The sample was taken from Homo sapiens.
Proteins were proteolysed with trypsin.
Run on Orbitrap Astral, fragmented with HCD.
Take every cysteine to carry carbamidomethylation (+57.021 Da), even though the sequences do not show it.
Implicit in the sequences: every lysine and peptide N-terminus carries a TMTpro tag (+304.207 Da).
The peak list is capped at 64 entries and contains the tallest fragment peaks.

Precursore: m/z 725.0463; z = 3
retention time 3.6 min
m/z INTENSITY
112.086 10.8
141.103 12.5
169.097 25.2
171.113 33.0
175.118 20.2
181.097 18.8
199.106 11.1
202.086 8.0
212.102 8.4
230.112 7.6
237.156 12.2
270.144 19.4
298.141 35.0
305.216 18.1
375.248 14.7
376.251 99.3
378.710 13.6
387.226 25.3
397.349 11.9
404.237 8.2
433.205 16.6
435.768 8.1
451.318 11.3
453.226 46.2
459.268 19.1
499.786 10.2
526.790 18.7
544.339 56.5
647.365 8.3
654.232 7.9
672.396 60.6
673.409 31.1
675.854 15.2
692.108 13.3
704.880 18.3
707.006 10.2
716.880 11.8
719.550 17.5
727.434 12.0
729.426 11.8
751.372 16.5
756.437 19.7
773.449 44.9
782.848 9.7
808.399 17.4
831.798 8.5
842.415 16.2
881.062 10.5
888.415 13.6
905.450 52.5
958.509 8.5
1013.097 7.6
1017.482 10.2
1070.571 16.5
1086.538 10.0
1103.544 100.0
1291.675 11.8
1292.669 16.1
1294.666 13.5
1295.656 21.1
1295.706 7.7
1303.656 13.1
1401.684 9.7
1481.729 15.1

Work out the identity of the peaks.
imm(R-NH3)	112.086
int PA-CO	141.103
int PA	169.097
int TP-CO	171.113
y1	175.118
int TP-H2O	181.097
int TP	199.106
int QT-H2O	212.102
int QT	230.112
int TPA	270.144
int PAE	298.141
tag ion	305.216
b1	376.251
y8++	453.226
y4	459.268
b3	544.339
b4	672.396
y6	751.372
b5	773.449
y7	808.399
y8-NH3	888.415
y8	905.450
b8	1070.571
y10	1103.544

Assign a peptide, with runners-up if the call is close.
APAQTPAEPTPGYEVGQR [secure]

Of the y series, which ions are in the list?
y1, y4, y6, y7, y8 and y10.

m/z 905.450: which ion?
m/z 905.450, ion y8, the last 8 residues (PGYEVGQR), charge 1+.

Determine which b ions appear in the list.
b1, b3, b4, b5 and b8.